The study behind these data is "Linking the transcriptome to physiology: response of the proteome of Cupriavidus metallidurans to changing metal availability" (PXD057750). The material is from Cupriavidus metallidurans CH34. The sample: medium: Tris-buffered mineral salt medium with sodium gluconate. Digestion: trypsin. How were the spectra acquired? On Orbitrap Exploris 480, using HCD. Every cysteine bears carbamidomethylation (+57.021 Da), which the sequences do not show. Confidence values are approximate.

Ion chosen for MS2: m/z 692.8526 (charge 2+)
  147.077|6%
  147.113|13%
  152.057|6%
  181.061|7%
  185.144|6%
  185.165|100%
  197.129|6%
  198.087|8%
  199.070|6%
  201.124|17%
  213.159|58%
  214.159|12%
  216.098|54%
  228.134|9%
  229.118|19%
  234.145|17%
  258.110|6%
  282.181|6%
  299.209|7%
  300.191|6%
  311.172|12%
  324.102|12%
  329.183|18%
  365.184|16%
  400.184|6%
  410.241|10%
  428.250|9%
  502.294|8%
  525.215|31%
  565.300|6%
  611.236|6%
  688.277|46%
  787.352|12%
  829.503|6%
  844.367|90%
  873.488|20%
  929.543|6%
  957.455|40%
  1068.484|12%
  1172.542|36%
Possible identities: {"VLSQIGVYCMSK": 0.99}
Mods: only the fixed ones; Mass error: +1.2 ppm; Share of listed intensity explained: 81%; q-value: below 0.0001; Order not shown by the fragments: V1-L2
Identified fragments:
147.113	y1
234.145	y2
365.184	y3
525.215	y4
688.277	y5
787.352	y6
844.367	y7
957.455	y8
1172.542	y10
213.159	b2
300.191	b3
428.250	b4
1068.484	y9-17
282.181	b3-18
410.241	b4-18
185.165	a2
198.087	int SQ-18
201.124	int LS
216.098	int SQ
311.172	int LSQ-18
324.102	int YC
329.183	int LSQ